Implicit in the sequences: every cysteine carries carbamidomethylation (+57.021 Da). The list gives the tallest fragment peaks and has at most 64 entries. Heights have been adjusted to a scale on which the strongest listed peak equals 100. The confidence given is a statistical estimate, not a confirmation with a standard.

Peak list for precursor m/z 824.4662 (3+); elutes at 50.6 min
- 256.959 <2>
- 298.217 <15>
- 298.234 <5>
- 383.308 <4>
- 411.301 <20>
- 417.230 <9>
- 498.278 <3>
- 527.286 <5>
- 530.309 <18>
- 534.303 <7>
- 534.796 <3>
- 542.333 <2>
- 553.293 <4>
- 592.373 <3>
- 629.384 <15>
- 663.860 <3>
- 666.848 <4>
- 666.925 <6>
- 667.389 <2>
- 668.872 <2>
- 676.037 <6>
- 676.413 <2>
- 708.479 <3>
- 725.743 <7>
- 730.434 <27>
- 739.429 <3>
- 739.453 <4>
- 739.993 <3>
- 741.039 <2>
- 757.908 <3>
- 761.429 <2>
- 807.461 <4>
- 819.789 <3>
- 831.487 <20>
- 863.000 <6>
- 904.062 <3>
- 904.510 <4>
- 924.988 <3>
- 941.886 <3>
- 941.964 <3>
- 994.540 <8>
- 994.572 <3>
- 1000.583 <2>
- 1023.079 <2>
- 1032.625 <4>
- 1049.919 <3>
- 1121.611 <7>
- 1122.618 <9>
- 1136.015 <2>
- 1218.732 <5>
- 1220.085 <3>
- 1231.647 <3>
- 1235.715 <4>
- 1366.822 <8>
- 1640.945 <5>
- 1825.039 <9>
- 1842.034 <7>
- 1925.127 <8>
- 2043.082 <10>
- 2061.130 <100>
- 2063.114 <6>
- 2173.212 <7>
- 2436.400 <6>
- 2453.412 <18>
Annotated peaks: 417.230 [y3]; 530.309 [y4]; 629.384 [y5]; 730.434 [y6]; 831.487 [y7]; 994.540 [y8]; 1122.618 [y9]; 668.872 [y11 2+]; 2061.130 [y18]; 298.217 [b3]; 411.301 [b4]; 708.479 [b7]; 739.429 [b14 2+]; 1640.945 [b15]; 553.293 [y9-NH3 2+]; 2043.082 [y18-H2O]; 1218.732 [b12-H2O]; 863.000 [b16-NH3 2+]; 1825.039 [b17-H2O]; 383.308 [a4]; 527.286 [internal PSTLQ]
Best hit: ALLLPVTKDPSTLQYTTVINQR - strong, 90%
Chemical formula: C111H187N29O34; Calculated mass: 2470.3795 Da; Backbone bonds with an ion: 11 of 21; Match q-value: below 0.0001; Observed mass: 2470.377 Da; Order not shown by the fragments: A1-L3, P5-T7, K8-S11, T12-L13, N20-R22

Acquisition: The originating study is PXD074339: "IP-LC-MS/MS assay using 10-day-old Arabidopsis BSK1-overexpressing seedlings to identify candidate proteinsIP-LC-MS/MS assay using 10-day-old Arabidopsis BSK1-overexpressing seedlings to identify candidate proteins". The material is from Arabidopsis thaliana. Experimental condition: material: seedlings; time: 10 days; extract: anti-GFP immunoprecipitation. Digestion of the proteins employed trypsin. Mass spectrometer timsTOF Pro, fragmentation CID.